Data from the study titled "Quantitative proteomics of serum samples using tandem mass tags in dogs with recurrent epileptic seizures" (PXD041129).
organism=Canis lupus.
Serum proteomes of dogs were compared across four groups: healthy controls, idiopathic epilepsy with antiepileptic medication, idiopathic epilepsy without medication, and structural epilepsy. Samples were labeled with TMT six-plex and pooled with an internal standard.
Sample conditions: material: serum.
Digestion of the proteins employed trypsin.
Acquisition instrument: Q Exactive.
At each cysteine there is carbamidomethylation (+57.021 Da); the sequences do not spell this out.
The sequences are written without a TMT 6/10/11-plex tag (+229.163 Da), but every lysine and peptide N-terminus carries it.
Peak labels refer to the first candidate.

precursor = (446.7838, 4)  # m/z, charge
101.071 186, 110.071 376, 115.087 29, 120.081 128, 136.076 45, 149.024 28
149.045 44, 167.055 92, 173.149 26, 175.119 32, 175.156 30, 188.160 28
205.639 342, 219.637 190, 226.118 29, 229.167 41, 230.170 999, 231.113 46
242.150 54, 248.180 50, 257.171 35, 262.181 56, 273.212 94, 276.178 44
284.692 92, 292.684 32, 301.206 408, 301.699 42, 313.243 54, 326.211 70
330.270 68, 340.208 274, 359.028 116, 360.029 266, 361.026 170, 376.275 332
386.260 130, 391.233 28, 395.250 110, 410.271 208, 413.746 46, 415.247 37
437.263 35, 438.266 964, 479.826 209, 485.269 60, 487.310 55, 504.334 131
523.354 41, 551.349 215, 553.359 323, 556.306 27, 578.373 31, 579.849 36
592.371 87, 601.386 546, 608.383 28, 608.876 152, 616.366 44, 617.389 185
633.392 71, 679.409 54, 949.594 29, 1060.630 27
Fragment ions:
mz,ion
376.28,y1 +K
504.33,y2 +Q
601.39,y3 +P
479.83,y4²⁺ +K
553.36,y5²⁺ +F
617.39,y6²⁺ +Q
301.21,b1 +A
438.27,b2 +H
219.64,b2²⁺
551.35,b3 +I
276.18,b3²⁺
679.41,b4 +Q
340.21,b4²⁺
413.75,b5²⁺ +F
592.37,b6²⁺ +K
395.25,b6³⁺
487.31,y2-NH3
292.68,y3-NH3²⁺
608.88,y6-NH3²⁺
273.21,a1
410.27,a2
523.35,a3
226.12,int(PQ)
242.15,int(IQ)
633.39,int(QFK)
101.07,immonium Q
110.07,immonium H
120.08,immonium F
230.17,cleaved tag
Peptide: AHIQFKPQK 99%
Formula: C75[13C]12H141N18[15N]3O18
Calculated monoisotopic mass: 1783.1077 Da
Precursor mass error: -0.9 ppm
Intensity explained: 74%
Bonds covered: 8 of 8
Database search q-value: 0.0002
Source protein: Inter-alpha-trypsin inhibitor heavy chain 4 (ITIH4, A0A8C0M760)
Position in protein: 285-293
Species: Canis lupus
Observed mass: 1783.106 Da
Order not fixed by the main ion series: none